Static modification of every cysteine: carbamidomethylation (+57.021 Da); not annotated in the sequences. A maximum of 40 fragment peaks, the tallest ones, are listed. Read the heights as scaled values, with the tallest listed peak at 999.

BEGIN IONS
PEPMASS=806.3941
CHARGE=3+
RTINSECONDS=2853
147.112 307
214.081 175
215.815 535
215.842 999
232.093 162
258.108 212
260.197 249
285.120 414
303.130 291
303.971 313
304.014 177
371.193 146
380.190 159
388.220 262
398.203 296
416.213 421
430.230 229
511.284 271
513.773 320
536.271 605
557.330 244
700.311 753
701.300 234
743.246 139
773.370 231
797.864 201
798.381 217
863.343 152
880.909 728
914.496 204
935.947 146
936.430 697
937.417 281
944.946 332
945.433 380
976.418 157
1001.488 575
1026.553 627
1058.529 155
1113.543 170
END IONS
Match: SGSALLQSQSSTEDPKDEPAELK
Chance of being right: 90%
Other candidates: nothing close
PTMs: none
Chemical formula: C100H165N27O42
Theoretical neutral mass: 2416.1605 Da
Explained intensity: 51%
Backbone bonds with an ion: 10 of 22
Organism: Bos taurus
Neutral mass: 2416.160 Da
Stretches of unproven order: S1-S3, S8-Q9, S10-D14, P15-E18, P19-E21
Matched peaks: y1 = 147.112, b3-H2O = 214.081, b3 = 232.093, y2 = 260.197, b4-H2O = 285.120, b4 = 303.130, a5 = 388.220, b5-H2O = 398.203, b5 = 416.213, b6-H2O = 511.284, y9^2 = 513.773, y5 = 557.330, y14^2 = 773.370, y16^2 = 880.909, y17-H2O^2 = 935.947, y17-NH3^2 = 936.430, y17^2 = 944.946, y18^2 = 1001.488, y9 = 1026.553

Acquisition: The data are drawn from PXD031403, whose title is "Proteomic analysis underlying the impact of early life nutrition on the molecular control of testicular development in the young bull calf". The origin of the sample is Bos taurus. Experimental condition: material: testes parenchyma. The enzyme used for digestion was trypsin. How were the spectra acquired? On Q Exactive, using HCD.